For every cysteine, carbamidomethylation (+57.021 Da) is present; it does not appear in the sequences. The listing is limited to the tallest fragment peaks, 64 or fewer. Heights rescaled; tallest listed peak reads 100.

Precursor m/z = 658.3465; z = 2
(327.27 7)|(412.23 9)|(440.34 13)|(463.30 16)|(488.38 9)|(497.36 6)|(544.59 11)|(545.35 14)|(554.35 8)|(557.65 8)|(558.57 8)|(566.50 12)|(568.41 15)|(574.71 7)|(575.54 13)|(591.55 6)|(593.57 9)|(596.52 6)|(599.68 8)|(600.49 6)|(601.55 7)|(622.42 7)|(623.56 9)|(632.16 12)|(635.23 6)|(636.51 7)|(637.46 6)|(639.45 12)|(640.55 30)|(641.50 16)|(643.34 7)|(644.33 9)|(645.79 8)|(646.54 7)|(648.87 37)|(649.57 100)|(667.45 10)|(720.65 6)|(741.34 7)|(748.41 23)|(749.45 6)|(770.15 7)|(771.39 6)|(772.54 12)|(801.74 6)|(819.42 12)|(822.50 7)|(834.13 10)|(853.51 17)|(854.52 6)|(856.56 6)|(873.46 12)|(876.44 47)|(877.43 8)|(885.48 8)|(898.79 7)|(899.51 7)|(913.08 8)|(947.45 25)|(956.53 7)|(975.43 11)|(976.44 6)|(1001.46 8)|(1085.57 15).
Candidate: LAALAGAVWCAGR
How sure: probable
PTMs: only the fixed ones
Formula: C58H94N18O15S
Monoisotopic mass: 1314.6867 Da
Precursor mass error: -6.2 ppm
Share of listed intensity explained: 43%
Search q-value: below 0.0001
Precursor neutral mass: 1314.678 Da
Residues the ladder does not order: L1-A2, A3-L4, C10-R13
Annotation:
y4 463.30
y6 748.41
y7 819.42
y8 876.44
y9 947.45
y11^2 566.50
b5 440.34
b6 497.36
b7 568.41
b8 667.45
b9 853.51
a5 412.23
a8 639.45
parent-H2O^2 649.57
y6 iso1 749.45
b9 iso1 854.52
y8 iso1 877.43

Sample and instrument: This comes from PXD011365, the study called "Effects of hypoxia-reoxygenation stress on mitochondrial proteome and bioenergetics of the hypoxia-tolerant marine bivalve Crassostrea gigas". Organism of origin: Magallana gigas. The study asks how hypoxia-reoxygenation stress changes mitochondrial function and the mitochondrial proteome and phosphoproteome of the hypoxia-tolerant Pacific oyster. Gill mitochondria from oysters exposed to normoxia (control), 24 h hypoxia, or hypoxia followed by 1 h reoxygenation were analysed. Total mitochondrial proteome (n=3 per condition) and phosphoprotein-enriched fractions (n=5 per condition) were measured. Sample conditions: material: gill mitochondria; extract: phosphoprotein-enriched mitochondrial proteins. Proteins were cut into peptides with trypsin. Low-resolution MS/MS; allow 0.5 m/z on fragment masses.